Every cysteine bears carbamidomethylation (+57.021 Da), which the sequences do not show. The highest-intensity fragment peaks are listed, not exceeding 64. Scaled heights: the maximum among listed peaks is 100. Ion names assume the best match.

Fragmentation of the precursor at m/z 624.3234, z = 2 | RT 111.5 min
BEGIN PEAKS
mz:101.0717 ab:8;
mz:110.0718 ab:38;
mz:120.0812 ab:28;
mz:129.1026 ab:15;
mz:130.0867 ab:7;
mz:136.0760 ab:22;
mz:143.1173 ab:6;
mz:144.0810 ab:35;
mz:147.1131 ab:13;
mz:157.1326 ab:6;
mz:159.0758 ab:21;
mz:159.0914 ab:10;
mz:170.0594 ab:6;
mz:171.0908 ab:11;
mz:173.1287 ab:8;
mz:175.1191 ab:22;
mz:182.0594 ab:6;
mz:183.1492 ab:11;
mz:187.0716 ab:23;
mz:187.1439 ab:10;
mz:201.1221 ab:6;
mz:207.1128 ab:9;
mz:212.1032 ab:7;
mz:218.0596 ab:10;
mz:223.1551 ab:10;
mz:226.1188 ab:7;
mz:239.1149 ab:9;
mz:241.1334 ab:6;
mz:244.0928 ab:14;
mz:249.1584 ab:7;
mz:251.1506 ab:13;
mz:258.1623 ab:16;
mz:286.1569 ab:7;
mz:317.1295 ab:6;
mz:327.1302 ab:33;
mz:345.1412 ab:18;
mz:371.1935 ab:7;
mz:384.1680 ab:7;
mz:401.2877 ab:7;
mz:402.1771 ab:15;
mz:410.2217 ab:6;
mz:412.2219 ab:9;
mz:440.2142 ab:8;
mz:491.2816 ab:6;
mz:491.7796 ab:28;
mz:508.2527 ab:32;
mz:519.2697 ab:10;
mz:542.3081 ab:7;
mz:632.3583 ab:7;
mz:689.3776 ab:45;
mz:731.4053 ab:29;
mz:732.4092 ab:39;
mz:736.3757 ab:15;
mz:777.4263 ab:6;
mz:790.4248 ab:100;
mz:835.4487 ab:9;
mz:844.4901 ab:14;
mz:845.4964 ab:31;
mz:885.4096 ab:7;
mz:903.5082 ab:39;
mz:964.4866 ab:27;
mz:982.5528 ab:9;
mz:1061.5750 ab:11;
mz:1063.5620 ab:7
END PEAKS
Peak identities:
m/z 159.0758: a2
m/z 175.1191: y1
m/z 187.0716: b2
m/z 244.0928: b3
m/z 327.1302: b4-H2O
m/z 345.1412: b4
m/z 440.2142: b5-H2O
m/z 519.2697: y4
m/z 632.3583: y5
m/z 689.3776: y6
m/z 790.4248: y7
m/z 903.5082: y8
m/z 1061.5750: y10
Best hit: DAGTITGLNVMR
Posterior probability: 0.99
Mods: none | Theoretical neutral mass: 1246.6340 Da | Matched intensity: 34% | Bond coverage: 8 of 11 | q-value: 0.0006 | Residues the ladder does not order: D1-A2, N9-M11

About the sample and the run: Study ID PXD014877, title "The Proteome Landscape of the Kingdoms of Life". Recorded for this sample: organism: Gallus gallus; fraction: high-pH fraction 7. Digested with trypsin. Setup: Q Exactive, HCD.